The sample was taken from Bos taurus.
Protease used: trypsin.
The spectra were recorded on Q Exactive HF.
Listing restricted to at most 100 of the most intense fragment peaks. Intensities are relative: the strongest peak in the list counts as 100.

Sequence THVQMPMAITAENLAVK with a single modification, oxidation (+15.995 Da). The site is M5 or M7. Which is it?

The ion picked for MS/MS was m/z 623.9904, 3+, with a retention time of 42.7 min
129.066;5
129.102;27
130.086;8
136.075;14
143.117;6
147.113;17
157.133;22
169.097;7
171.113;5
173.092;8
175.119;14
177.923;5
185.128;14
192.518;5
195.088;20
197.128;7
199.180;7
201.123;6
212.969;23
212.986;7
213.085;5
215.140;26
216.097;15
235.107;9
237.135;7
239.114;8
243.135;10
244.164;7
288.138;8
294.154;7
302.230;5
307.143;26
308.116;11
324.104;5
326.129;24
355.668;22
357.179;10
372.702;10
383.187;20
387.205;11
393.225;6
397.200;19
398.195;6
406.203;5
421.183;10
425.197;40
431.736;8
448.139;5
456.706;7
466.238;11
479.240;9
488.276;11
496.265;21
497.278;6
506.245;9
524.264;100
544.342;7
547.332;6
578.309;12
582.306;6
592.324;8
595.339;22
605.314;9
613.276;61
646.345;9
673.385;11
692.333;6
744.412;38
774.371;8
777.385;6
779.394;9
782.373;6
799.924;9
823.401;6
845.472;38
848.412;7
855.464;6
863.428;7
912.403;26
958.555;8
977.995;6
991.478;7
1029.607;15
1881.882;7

It is on M5, making the peptide THVQM[Oxidation]PMAITAENLAVK. The ion evidence from b5++ at 307.143, b6++ at 355.668 and b5 at 613.276 matches a modified M5 and not a modification on M7.

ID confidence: near certain
Peak identities:
* 129.10 = y1-H2O
* 130.09 = y1-NH3
* 147.11 = y1
* 239.11 = b2
* 307.14 = b5++
* 355.67 = b6++
* 357.18 = ENL internal
* 421.18 = b7++
* 456.71 = b8++
* 466.24 = b4
* 544.34 = y5
* 613.28 = b5
* 673.39 = y6
* 744.41 = y7
* 777.39 = b14++
* 845.47 = y8
* 848.41 = b8-CH4SO
* 912.40 = b8
* 958.56 = y9
* 1029.61 = y10